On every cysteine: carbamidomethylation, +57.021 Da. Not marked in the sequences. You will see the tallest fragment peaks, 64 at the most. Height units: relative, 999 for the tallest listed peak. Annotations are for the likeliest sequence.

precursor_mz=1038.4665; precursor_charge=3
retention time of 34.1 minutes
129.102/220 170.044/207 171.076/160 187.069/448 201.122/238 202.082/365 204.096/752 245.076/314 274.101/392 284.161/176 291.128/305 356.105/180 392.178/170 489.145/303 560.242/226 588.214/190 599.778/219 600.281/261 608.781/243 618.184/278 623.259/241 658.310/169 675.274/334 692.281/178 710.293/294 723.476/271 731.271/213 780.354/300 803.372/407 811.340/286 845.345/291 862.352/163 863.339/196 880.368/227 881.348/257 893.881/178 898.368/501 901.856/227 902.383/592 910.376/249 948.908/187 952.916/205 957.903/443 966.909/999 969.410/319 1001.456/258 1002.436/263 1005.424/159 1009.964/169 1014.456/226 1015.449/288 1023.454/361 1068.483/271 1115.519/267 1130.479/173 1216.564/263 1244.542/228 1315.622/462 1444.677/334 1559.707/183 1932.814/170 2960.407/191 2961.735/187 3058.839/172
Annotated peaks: {"y_2 +NA": 204.096, "y_3 +S": 291.128, "y_4 +T": 392.178, "y_7 +GSS": 623.259, "y_8 +S": 710.293, "y_9 +T": 811.340, "y_10 +S": 898.368, "y_11 +A": 969.410, "y_12 +V": 1068.483, "b_2 +IS": 201.122, "b_6": 675.274, "b_7 +K": 803.372, "b_10 +PTN": 1115.519, "b_11 +T": 1216.564, "b_11^2": 608.781, "b_12 +V": 1315.622, "b_12^2": 658.310, "b_13 +E": 1444.677, "b_14 +D": 1559.707, "b_14^2": 780.354, "b_16^2 +ED": 902.383, "b_17 +E": 1932.814, "b_17^2": 966.909, "b_18^2 +I": 1023.454, "y_2-NH3": 187.069, "y_3-NH3": 274.101, "y_8-H2O": 692.281, "y_10-H2O": 880.368, "y_10-NH3": 881.348, "b_3-H2O": 284.161, "b_11-H2O^2": 599.778, "b_11-NH3^2": 600.281, "b_16-NH3^2": 893.881, "b_17-H2O^2": 957.903, "b_18-H2O^2": 1014.456, "internal SN": 202.082, "internal ED": 245.076, "internal EDED": 489.145}
Top hit: ISTEEDKPTNTVEDEDEIVASTSGSSTSNA (99%)
Mods: none
Molecular formula: C124H201N33O60
Explained intensity: 69%
Bonds covered: 19 of 29
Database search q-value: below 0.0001
Protein: peptidylprolyl isomerase (fkb-6, O45418)
Precursor neutral mass: 3112.378 Da
Order taken from the database: I1-S2, T3-D6, P8-N10, E15-D16, G24-S26, N29-A30

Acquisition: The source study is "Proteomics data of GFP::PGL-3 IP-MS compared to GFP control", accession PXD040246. organism=Caenorhabditis elegans. Conditions of this sample: material: embryos; treatment: heat stress (26 °C); extract: GFP-Trap immunoprecipitation. Proteins were proteolysed with trypsin. These are HCD spectra acquired on Orbitrap Exploris 480.